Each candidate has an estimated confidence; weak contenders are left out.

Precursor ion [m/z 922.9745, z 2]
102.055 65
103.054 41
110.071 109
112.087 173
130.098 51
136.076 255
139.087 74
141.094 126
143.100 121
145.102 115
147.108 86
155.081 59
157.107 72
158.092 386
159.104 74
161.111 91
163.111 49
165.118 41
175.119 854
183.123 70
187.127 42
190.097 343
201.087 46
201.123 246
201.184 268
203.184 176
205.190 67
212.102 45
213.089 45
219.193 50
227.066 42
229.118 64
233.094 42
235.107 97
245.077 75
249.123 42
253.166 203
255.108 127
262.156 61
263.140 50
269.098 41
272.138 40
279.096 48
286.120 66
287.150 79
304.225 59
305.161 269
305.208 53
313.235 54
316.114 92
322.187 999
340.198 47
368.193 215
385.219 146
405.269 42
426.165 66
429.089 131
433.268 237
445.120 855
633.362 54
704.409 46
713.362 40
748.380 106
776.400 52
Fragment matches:
175.12: y1 +R
322.19: y2 +F
713.36: y5 +IYD
433.27: b1 +(+304.21)-Q
748.38: b4 +AED
157.11: y1-H2O
158.09: y1-NH3
305.16: y2-NH3
316.11: internal-AED
385.22: internal-DIR
426.17: internal-YDF
102.06: E immonium
112.09: R-NH3 immonium
136.08: Y immonium
305.21: cleaved tag
Candidate sequences:
* (+304.21)-QAEDIRDIYDFR (firm, 99%)
Chemical formula: C74[13C]7H125N22[15N]O26
Intensity explained: 43%
Backbone bonds with an ion: 5 of 11
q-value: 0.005

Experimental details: This one is from Rattus rattus. Sample conditions: material: INS-1E insulinoma cells; strain: INS-1E. The digesting enzyme was trypsin. Acquired on LTQ Orbitrap Velos with HCD.